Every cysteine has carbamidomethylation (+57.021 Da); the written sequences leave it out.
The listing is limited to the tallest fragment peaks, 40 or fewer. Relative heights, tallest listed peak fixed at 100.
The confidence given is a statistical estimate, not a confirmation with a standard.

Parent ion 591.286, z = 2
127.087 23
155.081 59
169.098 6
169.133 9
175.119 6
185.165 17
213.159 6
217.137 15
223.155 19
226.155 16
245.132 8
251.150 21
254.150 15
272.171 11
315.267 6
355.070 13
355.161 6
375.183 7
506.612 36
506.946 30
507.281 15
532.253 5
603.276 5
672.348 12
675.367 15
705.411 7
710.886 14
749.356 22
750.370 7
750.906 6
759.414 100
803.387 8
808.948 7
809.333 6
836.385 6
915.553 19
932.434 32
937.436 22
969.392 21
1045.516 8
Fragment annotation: 175.119 [y1]; 217.137 [a2]; 245.132 [b2]; 375.183 [y7²⁺]; 749.356 [y7]; 836.385 [y8]; 937.436 [y9]
Leading candidate: IMTSPGFTGDR
Match confidence: good, 90%
Modifications: none; Molecular formula: C50H80N14O17S; Theoretical neutral mass: 1180.5547 Da; Explained intensity: 13%; Bonds covered: 4 of 10; Species: Synechocystis sp.; Observed mass: 1180.557 Da; Residues whose order the peaks leave open: I1-M2, P5-D10

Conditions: The specimen is from Synechocystis sp. PCC 6803 substr. GT-S. The study aims to model the structure of the cyanobacterial phycobilisome core and its coupling to the photosystems. Isolated phycobilisome core preparations were cross-linked with an isotope-coded cross-linker, and the cross-links were identified by mass spectrometry. The cross-link restraints were combined with homology modeling. Digestion enzyme: trypsin. The instrument was Q Exactive HF.